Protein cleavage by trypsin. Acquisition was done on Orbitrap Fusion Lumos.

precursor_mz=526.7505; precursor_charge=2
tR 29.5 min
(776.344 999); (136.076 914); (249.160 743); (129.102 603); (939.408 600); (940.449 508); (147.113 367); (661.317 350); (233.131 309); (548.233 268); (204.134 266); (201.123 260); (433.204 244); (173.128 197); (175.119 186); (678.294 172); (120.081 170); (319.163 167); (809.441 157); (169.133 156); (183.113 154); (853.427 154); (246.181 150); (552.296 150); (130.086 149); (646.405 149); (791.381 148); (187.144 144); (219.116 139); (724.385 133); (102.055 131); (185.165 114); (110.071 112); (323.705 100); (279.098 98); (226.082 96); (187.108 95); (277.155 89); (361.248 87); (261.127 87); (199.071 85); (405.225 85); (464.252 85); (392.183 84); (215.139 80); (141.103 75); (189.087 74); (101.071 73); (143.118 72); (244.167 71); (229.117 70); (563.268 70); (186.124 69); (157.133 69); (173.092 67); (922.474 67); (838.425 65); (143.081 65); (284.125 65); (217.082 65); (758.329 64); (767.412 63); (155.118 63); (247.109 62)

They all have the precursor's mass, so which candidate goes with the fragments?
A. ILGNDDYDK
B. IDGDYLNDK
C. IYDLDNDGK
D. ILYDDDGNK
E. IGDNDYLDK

(C)
Matched fragment ions of the b and y series: 2 for A, 3 for B, 10 for C, 4 for D and 2 for E.

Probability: 99%
Peak annotations: y1-H2O (129.10), y1-NH3 (130.09), imm. Y (136.08), y1 (147.11), y2-H2O (186.12), y2-NH3 (187.11), internal DL-CO (201.12), y2 (204.13), internal DL (229.12), a2 (249.16), b2 (277.16), internal YD (279.10), y3 (319.16), b3 (392.18), y4 (433.20), y5 (548.23), y6 (661.32), y7-H2O (758.33), y7 (776.34), y8 (939.41)